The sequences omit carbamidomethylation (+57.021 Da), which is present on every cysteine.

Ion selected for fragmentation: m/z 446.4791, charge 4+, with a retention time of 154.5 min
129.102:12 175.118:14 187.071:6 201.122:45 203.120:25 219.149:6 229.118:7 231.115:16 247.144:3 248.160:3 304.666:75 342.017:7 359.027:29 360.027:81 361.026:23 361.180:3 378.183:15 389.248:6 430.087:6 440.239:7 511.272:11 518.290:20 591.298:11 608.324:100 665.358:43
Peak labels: 175.118 y1 | 187.071 int. GE | 203.120 a2 | 219.149 int. VF-CO | 231.115 b2 | 247.144 int. VF | 304.666 y6++ | 378.183 b3 | 440.239 y4 | 511.272 y5 | 591.298 b5 | 608.324 y6
Rank 1: MVFVNLGEDGLPAAHGR (very likely)
Theoretical neutral mass: 1781.8883 Da | Error: -0.6 ppm | Intensity explained: 50% | Backbone bonds with an ion: 7 of 16 | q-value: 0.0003 | From protein: Long-chain acyl-CoA thioester hydrolase family protein (PP_4975, Q88D52) | Position in protein: 101-117 | Species: Pseudomonas putida | Observed mass: 1781.887 Da

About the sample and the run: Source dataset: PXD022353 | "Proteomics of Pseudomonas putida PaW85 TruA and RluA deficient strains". Biological source: Pseudomonas putida KT2440. Conditions of this sample: strain: PaW85 (KT2440 isogenic); material: whole cells; genotype: wild type; medium: M9 glucose + casamino acids; time: mid-log phase. Digested with trypsin. MS instrument: LTQ Orbitrap XL.